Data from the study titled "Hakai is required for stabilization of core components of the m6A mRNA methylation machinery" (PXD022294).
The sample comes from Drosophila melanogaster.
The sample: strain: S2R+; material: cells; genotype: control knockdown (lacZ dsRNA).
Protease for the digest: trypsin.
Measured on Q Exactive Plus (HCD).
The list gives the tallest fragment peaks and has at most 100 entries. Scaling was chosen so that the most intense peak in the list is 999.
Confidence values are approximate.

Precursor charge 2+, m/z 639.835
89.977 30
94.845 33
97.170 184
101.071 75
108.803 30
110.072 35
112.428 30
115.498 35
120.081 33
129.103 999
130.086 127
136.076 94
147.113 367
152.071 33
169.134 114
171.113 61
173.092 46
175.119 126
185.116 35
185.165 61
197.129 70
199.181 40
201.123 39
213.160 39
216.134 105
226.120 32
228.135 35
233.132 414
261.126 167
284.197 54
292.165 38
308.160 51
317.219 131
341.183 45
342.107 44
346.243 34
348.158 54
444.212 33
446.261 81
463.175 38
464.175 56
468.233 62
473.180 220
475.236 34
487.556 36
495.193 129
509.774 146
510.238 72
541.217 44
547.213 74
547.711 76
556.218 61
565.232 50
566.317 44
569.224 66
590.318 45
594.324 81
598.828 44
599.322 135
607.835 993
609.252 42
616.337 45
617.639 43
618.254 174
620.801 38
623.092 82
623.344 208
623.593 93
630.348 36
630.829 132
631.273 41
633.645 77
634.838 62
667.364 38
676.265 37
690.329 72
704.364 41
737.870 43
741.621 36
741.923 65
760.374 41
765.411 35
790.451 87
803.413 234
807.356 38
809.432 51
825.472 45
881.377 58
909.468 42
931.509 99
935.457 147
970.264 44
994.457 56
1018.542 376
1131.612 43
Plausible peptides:
- M(ox)LSKLDEEGIK - 0.99
Chemical formula: C54H95N13O20S
Share of listed intensity explained: 49%
Backbone bonds with an ion: 10 of 10
Source protein: Eukaryotic translation initiation factor 3 subunit A (eIF3a, Q9VN25)
Residues: 655-665
Taxon: Drosophila melanogaster
Stretches of unproven order: none
Assignments: y1-H2O (129.103), y1-NH3 (130.086), y1 (147.113), b2-CH4SO (197.129), a2 (233.132), b2 (261.126), y3 (317.219), b3 (348.158), y4 (446.261), y9²⁺ (509.774), b9²⁺ (510.238), y10²⁺ (566.317), precursor-CH4SO²⁺ (607.835), precursor-H2O²⁺ (630.829), y6 (690.329), b6 (704.364), y7 (803.413), y8 (931.509), y9 (1018.542)